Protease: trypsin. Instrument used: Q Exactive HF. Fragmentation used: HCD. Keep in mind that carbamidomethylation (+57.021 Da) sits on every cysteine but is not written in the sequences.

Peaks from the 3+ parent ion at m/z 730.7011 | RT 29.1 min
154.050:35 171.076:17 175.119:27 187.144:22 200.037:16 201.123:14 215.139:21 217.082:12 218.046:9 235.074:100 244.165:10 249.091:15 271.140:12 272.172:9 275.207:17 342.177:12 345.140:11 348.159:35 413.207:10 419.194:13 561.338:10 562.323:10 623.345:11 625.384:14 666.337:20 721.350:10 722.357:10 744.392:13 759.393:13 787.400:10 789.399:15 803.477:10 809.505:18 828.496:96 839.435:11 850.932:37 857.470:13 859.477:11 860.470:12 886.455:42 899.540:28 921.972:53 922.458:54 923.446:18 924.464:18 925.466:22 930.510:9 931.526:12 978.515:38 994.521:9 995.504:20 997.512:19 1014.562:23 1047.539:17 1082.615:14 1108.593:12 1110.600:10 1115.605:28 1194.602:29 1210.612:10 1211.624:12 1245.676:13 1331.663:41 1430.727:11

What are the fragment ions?
- 275.21: y2 +KK
- 562.32: y5 +ASE
- 1047.54: y9
- 1194.60: y10 +F
- 1331.66: y11 +H
- 666.34: y11^2+
- 1430.73: y12 +V
- 850.93: y16^2+
- 886.46: y17^2+ +A
- 921.97: y18^2+ +A
- 978.52: y19^2+ +I
- 235.07: b2 +SM[Oxidation]
- 348.16: b3 +I
- 419.19: b4 +A
- 171.08: b2-CH4SO
- 271.14: AAGA internal

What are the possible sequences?
SM[Oxidation]IAAGAAAVHFEDQLASEKK [99%]
Apparently also in the isolation window: TDQTDAPGIVSSLR [z=2] - y1 175.12, b2 217.08, b3 345.14, y5 561.34, y8 828.50, y10 1014.56, y11 1115.61